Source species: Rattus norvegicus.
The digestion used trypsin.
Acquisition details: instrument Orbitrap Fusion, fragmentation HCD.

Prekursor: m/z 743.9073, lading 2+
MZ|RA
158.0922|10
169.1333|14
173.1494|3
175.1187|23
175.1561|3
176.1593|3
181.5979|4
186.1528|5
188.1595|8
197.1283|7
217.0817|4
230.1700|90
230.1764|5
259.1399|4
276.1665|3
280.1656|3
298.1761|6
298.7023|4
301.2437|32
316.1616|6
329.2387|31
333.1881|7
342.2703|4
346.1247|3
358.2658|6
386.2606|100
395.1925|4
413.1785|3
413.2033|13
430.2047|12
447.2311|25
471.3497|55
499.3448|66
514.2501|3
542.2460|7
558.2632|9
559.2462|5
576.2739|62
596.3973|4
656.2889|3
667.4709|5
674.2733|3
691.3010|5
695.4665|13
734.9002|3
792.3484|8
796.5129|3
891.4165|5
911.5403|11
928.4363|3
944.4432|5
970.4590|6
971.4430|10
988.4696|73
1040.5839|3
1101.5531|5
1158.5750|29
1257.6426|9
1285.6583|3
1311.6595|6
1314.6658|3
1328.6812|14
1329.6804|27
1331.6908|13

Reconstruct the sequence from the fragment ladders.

The neutral mass of the precursor (m/z 743.9073, 2+) is 1485.800 Da.

y ions: C-terminus first, starting mass water plus a proton (19.018):
y1 175.1187: +156.1009 = R
y2 276.1665: +101.0478 = T
y3 333.1881: +57.0216 = G
y4 447.2311: +114.0430 = N
y5 576.2739: +129.0428 = E
y6 691.3010: +115.0271 = D
y7 792.3484: +101.0474 = T
y8 891.4165: +99.0681 = V
y9 988.4696: +97.0531 = P
y10 1101.5531: +113.0835 = L/I
y11 1158.5750: +57.0219 = G
How far from the last y ion to MH+? 328.23 = V with the terminal +229.16

The b series is read from the N-terminus and starts from a proton (1.007):
b1 329.2387: +328.2314 = V with the terminal +229.16
b2 386.2606: +57.0219 = G
b3 499.3448: +113.0842 = L/I
b4 596.3973: +97.0525 = P
b5 695.4665: +99.0692 = V
b6 796.5129: +101.0464 = T
b7 911.5403: +115.0274 = D
b8 1040.5839: +129.0436 = E

This spectrum was matched to [TMT6plex]-VGIPVTDENGTR, which has a computed mass of 1485.799 Da. The steps do not tell L from I, so the letters chosen there are not shown by the ladders.

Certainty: very strong
Fragment annotation: y1 +R 175.1187; y2 +T 276.1665; y3 +G 333.1881; y4 +N 447.2311; y5 +E 576.2739; y6 +D 691.3010; y7 +T 792.3484; y8 +V 891.4165; y9 +P 988.4696; y10 +I 1101.5531; y11 +G 1158.5750; b1 +[TMT6plex]-V 329.2387; b2 +G 386.2606; b3 +I 499.3448; b4 +P 596.3973; b5 +V 695.4665; b6 +T 796.5129; b7 +D 911.5403; b8 +E 1040.5839; y1-NH3 158.0922; y2-NH3 259.1399; y3-NH3 316.1616; y4-NH3 430.2047; y5-H2O 558.2632; y5-NH3 559.2462; y6-NH3 674.2733; y9-H2O 970.4590; y9-NH3 971.4430; a1 301.2437; a2 358.2658; a3 471.3497; a5 667.4709; precursor-H2O²⁺ 734.9002; int PV-CO 169.1333; int PV 197.1283; int TD 217.0817; int PVT-H2O 280.1656; int PVT 298.1761; int TDE 346.1247; int PVTD 413.2033; int PVTDE 542.2460; int PVTDEN 656.2889; intact tag 230.1700